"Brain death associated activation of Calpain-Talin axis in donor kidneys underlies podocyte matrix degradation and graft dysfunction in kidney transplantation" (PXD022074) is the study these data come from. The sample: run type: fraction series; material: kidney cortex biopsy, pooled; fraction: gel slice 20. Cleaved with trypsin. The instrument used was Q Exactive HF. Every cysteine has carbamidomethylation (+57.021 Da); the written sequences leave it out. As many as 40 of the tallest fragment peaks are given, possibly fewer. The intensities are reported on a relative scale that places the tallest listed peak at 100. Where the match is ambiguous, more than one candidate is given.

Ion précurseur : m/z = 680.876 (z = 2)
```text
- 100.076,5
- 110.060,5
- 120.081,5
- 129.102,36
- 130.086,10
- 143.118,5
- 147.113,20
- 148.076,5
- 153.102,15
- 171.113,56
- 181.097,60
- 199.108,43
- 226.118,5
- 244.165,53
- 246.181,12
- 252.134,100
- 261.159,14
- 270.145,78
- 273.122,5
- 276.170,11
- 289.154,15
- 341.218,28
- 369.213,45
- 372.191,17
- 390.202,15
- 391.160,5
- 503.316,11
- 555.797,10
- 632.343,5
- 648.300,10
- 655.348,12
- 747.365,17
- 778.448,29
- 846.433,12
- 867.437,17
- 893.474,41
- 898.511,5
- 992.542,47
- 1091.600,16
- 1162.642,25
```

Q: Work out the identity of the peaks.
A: 252.134 [b3-H2O]; 270.145 [b3]; 181.097 [b2-H2O]; 171.113 [a2]; 992.542 [y9]; 369.213 [b4]; 199.108 [b2]; 893.474 [y8]; 129.102 [y1-H2O]; 778.448 [y7]; 341.218 [a4]; 1162.642 [y11]; 147.113 [y1]; 1091.600 [y10]; 246.181 [y2]; 276.170 [internal FK]; 503.316 [y4]; 130.086 [y1-NH3]; 632.343 [y12 2+]; 391.160 [internal DGAF]; 120.081 [immonium F]

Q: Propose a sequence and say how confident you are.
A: (+26)-ATAVVDGAFKEVK (85%)

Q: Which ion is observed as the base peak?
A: The ion at m/z 252.134 is b3-H2O, corresponding to the first 3 residues (ATA), charge 1+ after loss of water.

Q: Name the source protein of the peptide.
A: Peroxiredoxin-2 (PRDX2, P32119), residues 17 to 29.